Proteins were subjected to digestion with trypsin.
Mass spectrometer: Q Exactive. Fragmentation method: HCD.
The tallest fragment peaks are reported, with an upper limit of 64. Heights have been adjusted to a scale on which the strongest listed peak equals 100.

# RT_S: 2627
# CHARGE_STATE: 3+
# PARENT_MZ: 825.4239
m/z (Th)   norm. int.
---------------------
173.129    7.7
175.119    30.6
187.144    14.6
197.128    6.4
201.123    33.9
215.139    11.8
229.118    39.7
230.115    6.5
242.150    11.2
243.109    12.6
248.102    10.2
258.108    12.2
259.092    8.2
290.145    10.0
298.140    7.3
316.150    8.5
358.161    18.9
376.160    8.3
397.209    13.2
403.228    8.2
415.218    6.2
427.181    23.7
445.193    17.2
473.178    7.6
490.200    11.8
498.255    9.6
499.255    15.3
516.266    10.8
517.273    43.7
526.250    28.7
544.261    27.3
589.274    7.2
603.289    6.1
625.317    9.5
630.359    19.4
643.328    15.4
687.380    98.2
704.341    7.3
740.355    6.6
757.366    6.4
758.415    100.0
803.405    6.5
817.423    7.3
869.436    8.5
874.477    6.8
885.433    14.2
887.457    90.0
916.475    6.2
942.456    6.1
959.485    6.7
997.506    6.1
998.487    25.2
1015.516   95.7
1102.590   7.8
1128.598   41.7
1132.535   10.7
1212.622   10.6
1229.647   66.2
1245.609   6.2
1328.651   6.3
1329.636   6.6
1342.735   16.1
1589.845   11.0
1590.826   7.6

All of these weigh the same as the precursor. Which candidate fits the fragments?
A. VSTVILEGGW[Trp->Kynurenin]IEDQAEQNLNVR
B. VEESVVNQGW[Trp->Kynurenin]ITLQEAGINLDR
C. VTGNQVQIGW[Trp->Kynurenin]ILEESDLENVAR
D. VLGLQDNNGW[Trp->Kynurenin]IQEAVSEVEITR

The answer is B, VEESVVNQGW[Trp->Kynurenin]ITLQEAGINLDR. How many b and y ions does each candidate match? 1 for A, 24 for B, 2 for C and 2 for D.

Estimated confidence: strong, 90%
What each peak is: y1 = 175.119, IT-CO internal = 187.144, IT-H2O internal = 197.128, a2 = 201.123, IT internal = 215.139, b2 = 229.118, QE-CO internal = 230.115, LQ internal = 242.150, NQ internal = 243.109, GW[Trp->Kynurenin] internal = 248.102, QE internal = 258.108, EE internal = 259.092, y2 = 290.145, ESV-H2O internal = 298.140, ESV internal = 316.150, b3 = 358.161, QGW[Trp->Kynurenin] internal = 376.160, y3 = 403.228, ESVV internal = 415.218, b4-H2O = 427.181, b4 = 445.193, y4-H2O = 499.255, a5 = 516.266, y4 = 517.273, b5-H2O = 526.250, b5 = 544.261, b6-H2O = 625.317, y5 = 630.359, b6 = 643.328, y6 = 687.380, b7-NH3 = 740.355, b7 = 757.366, y7 = 758.415, y8-H2O = 869.436, b8 = 885.433, y8 = 887.457, y16(2+) = 916.475, b9 = 942.456, y9-H2O = 997.506, y9-NH3 = 998.487, y9 = 1015.516, y10 = 1128.598, b10 = 1132.535, y11-NH3 = 1212.622, y11 = 1229.647, b11 = 1245.609, b12-H2O = 1328.651, b12-NH3 = 1329.636, y12 = 1342.735, y14 = 1589.845